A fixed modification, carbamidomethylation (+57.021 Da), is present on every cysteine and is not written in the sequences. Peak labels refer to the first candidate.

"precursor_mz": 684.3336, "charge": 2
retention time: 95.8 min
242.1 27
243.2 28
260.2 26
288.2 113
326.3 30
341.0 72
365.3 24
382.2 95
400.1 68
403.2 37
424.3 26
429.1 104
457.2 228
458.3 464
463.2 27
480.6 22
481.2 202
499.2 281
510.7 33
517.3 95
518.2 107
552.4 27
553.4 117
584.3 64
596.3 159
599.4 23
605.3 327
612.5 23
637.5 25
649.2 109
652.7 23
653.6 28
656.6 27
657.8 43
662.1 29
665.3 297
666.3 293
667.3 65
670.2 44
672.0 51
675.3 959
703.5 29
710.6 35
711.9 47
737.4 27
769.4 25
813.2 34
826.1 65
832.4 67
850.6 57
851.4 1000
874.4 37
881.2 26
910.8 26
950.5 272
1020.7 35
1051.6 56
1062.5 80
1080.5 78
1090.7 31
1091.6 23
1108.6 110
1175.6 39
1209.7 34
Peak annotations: b3-H2O = 242.1 | b3 = 260.2 | y2 = 288.2 | b5-H2O = 400.1 | y3 = 403.2 | b6-H2O = 499.2 | b6 = 517.3 | y4 = 518.2 | y10-H2O^2 = 596.3 | y10^2 = 605.3 | y5 = 665.3 | p-H2O^2 = 675.3 | b7 = 703.5 | b8-H2O = 832.4 | y6 = 851.4 | y7 = 950.5 | y8 = 1051.6 | b10-H2O = 1062.5 | b10 = 1080.5 | y9 = 1108.6 | b11-H2O = 1175.6 | y10 = 1209.7
Suggested sequence: SATGTVWFDDIR, probability 0.99
Modifications: none | Chemical formula: C61H90N16O20 | Mass error: +0.7 ppm | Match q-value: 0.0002 | Taxon: Bacillus subtilis | Neutral mass: 1366.653 Da

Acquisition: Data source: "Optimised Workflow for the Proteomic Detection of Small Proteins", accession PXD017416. Derived from Bacillus subtilis subsp. subtilis str. 168. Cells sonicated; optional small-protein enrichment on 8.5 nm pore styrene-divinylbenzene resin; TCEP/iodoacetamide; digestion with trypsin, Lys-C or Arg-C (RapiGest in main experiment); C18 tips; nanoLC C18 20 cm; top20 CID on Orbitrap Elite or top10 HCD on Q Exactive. Experimental condition: strain: 168 trp+; material: cells; extract: trypsin digest; method: LTQ Orbitrap Elite, CID. Protease used: trypsin. Fragmentation | CID. Low-resolution MS/MS; allow 0.5 m/z on fragment masses.